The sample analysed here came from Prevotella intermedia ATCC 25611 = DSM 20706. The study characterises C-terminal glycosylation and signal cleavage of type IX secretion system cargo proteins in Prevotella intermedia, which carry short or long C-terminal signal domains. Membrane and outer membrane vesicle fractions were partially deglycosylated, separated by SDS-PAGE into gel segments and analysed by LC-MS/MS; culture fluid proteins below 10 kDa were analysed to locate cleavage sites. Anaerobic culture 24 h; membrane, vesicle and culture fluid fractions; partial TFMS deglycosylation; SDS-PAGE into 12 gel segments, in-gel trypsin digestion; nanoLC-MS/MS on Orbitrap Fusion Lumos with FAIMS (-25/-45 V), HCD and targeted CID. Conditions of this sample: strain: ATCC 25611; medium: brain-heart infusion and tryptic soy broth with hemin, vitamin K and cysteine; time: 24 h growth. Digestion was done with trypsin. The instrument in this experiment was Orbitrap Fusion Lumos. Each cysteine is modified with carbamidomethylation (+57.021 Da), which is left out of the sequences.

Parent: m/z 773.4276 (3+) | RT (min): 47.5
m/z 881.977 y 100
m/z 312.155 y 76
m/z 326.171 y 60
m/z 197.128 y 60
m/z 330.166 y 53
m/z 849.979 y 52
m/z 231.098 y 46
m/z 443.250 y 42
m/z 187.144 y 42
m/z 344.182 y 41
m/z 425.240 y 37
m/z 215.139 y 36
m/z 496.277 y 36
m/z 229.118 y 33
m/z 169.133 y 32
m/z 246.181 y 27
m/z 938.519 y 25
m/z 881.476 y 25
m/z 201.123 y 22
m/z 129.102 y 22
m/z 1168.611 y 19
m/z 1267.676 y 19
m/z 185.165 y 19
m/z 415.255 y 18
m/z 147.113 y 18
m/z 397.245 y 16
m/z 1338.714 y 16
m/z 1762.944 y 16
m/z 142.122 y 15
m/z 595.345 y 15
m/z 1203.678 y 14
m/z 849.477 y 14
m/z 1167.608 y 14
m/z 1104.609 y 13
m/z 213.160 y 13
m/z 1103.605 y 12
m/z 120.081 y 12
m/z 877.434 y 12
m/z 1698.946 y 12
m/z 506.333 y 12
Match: ITEVIPVDLAVEQ[Deamidated]M[Oxidation]KEFIVK
Confidence: leaning
Next best: -
Measured neutral mass: 2317.261 Da
Peak identities: 147.113: y1, 246.181: y2, 506.333: y4, 1168.611: y9, 1267.676: y10, 1338.714: y11, 1762.944: y15, 881.977: y15^2+, 938.519: y16^2+, 215.139: b2, 344.182: b3, 443.250: b4, 129.102: y1-H2O, 1698.946: y15-CH4SO, 849.979: y15-CH4SO^2+, 197.128: b2-H2O, 326.171: b3-H2O, 425.240: b4-H2O, 849.477: b8-H2O, 187.144: a2, 415.255: a4, 185.165: int. VI-CO, 201.123: int. EV-CO, 213.160: int. VI, 229.118: int. EV, 231.098: int. TE, 312.155: int. PVD, 330.166: int. TEV, 496.277: int. PVDLA, 595.345: int. PVDLAV, 120.081: Imm-F